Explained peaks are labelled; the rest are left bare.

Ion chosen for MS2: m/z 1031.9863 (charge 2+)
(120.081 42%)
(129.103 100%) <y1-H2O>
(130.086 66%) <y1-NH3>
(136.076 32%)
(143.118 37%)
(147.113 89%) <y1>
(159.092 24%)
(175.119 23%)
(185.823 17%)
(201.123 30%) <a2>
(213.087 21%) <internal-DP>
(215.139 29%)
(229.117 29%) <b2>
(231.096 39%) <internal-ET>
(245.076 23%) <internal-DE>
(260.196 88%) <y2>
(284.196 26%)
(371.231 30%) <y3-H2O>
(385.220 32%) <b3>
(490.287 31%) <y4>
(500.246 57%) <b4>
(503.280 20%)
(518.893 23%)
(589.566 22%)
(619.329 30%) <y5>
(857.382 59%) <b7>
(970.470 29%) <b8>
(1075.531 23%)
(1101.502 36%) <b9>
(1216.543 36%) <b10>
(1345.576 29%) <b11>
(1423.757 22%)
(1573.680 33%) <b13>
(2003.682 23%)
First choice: DIRDPMELMDEVETELK
Conf.: 0.99
Mods: none
Chemical formula: C86H143N21O33S2
Theoretical neutral mass: 2061.9599 Da
Backbone bonds with an ion: 12 of 16
Protein: Peptide chain release factor 3 (prfC, B4EWB0)
Order not shown by the fragments: D1-I2, P5-E7, T14-E15

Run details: Species in the dataset: Candida albicans and Proteus mirabilis HI4320. Recorded for this sample: strain: HI4320; medium: KBM cell culture medium; treatment: none (unconditioned medium); time: 5 h. The proteins were cleaved with trypsin. MS/MS acquired on Q Exactive HF.